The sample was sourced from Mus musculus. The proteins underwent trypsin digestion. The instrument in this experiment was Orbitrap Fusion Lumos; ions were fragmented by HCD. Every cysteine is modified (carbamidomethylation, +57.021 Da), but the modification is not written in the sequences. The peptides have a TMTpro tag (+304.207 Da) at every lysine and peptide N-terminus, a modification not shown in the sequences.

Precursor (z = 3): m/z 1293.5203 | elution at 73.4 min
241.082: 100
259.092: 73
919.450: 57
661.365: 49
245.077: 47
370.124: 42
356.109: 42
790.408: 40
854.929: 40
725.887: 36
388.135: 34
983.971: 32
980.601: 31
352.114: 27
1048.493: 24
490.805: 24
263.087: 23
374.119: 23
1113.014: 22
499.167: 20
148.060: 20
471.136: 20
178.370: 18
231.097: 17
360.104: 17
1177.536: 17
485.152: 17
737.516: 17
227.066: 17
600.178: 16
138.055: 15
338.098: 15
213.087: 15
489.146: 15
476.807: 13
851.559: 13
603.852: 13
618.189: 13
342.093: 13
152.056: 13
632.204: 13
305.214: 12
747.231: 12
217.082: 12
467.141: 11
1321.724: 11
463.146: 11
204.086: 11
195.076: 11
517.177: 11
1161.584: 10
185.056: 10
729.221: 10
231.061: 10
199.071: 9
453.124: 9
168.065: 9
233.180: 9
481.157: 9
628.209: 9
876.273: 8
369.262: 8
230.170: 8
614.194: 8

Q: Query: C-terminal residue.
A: Glutamate (E).

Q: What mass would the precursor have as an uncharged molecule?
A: That works out to 3877.539 Da: (m/z − 1.00728) × 3.

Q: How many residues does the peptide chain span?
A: The peptide is 26 residues long.

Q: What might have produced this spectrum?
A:
#1 KNEPEDEEEEEEEEEEEDDEEEEEDE, 99%

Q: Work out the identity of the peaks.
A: 148.060: y1 | 231.061: int. DD | 231.097: int. EE-CO | 241.082: int. EE-H2O | 245.077: y2-H2O | 259.092: int. EE | 263.087: y2 | 305.214: intact tag | 342.093: int. EDD-H2O | 360.104: int. EDD | 369.262: b1++ | 370.124: int. EEE-H2O | 374.119: y3-H2O | 388.135: int. EEE | 489.146: int. EEDD | 490.805: b3++ | 517.177: int. EEEE | 603.852: b5++ | 632.204: y5-H2O | 661.365: b6++ | 725.887: b7++ | 737.516: b1 | 790.408: b8++ | 851.559: b2 | 854.929: b9++ | 919.450: b10++ | 980.601: b3 | 983.971: b11++ | 1048.493: b12++ | 1113.014: b13++ | 1177.536: b14++ | 1321.724: b6

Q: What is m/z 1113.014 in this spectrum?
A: m/z: 1113.014 | Ion: b13++ | Description: the first 13 residues (KNEPEDEEEEEEE), charge 2+

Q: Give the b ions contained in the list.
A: b1, b2, b3, b5, b6, b7, b8, b9, b10, b11, b12, b13 and b14.

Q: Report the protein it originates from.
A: High mobility group protein B2 (Hmgb2, P30681), residues 184 to 209.